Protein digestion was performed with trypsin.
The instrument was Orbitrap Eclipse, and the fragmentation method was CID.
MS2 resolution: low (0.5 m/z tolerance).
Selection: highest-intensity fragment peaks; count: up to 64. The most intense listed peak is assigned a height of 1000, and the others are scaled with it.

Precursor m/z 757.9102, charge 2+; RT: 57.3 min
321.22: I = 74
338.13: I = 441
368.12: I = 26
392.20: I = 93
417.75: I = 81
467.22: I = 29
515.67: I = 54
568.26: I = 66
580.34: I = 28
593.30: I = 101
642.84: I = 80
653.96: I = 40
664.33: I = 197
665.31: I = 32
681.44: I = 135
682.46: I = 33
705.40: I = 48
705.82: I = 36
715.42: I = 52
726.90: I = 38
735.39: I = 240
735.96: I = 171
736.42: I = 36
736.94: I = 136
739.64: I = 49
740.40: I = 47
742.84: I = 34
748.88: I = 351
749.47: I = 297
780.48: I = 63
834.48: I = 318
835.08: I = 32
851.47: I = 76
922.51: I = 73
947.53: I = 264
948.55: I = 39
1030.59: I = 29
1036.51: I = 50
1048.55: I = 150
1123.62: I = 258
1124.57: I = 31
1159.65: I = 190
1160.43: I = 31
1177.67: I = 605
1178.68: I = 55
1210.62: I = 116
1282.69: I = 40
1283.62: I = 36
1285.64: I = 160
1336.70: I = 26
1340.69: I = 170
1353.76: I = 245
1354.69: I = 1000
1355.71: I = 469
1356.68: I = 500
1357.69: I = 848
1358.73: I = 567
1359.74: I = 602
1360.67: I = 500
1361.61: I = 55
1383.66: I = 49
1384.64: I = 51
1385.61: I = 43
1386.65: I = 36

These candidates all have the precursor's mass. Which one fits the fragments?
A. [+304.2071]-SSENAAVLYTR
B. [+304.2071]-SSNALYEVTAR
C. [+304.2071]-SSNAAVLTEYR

C; [+304.2071]-SSNAAVLTEYR. Matched ions (b and y): 4 for A, 8 for B and 18 for C.

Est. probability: 99%
Annotation: y2-NH3+ (321.22); y2+ (338.13); b1+ (392.20); y3+ (467.22); y4+ (568.26); b3+ (593.30); b4+ (664.33); b4+ isotope (665.31); y5+ (681.44); y5+ isotope (682.46); b5+ (735.39); parent-H2O++ (748.88); y6+ (780.48); b6+ (834.48); y7+ (851.47); y8+ (922.51); b7+ (947.53); b7+ isotope (948.55); b8-H2O+ (1030.59); y9+ (1036.51); b8+ (1048.55); y10+ (1123.62); y10+ isotope (1124.57); b9-H2O+ (1159.65); b9+ (1177.67); b9+ isotope (1178.68); b10+ (1340.69)